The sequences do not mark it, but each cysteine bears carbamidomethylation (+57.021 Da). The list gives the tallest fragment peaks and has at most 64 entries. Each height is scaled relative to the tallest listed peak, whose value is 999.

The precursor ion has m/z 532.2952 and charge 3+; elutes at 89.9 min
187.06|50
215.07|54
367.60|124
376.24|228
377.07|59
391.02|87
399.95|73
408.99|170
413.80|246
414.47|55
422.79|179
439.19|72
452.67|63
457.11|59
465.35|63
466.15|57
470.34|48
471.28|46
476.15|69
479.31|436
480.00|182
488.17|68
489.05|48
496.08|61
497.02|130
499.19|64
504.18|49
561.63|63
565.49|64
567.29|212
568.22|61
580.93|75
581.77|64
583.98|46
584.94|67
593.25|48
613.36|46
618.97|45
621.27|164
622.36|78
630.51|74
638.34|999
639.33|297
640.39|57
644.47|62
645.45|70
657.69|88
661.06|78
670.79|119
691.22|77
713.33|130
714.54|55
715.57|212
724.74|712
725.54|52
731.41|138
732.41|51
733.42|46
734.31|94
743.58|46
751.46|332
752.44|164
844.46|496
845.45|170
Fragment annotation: 439.19: y3+; 567.29: y4+; 638.34: y5+; 751.46: y6+; 376.24: y6++; 215.07: b2+; 644.47: b6+; 731.41: b7+; 844.46: b8+; 422.79: b8++; 479.31: b9++; 724.74: b13++; 621.27: y5-NH3+; 734.31: y6-NH3+; 413.80: b8-H2O++; 715.57: b13-H2O++; 568.22: y4+ isotope; 622.36: y5-NH3+ isotope; 639.33: y5+ isotope; 732.41: b7+ isotope; 752.44: y6+ isotope; 845.45: b8+ isotope
Best candidate: DVKTLSSLLAKYQE
Estimated confidence: 99%
PTMs: none
Explained intensity: 64%
Backbone bonds with an ion: 8 of 13
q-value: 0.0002
Protein's organism: Schizosaccharomyces pombe
Residues whose order the peaks leave open: D1-V2, K3-S6, Y12-Q13

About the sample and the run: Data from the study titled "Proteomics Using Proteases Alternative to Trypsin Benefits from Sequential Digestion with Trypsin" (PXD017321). Sample from Schizosaccharomyces pombe OY26. Setup: LTQ Orbitrap Elite, CID. Expect fragment mass errors of up to 0.5 m/z.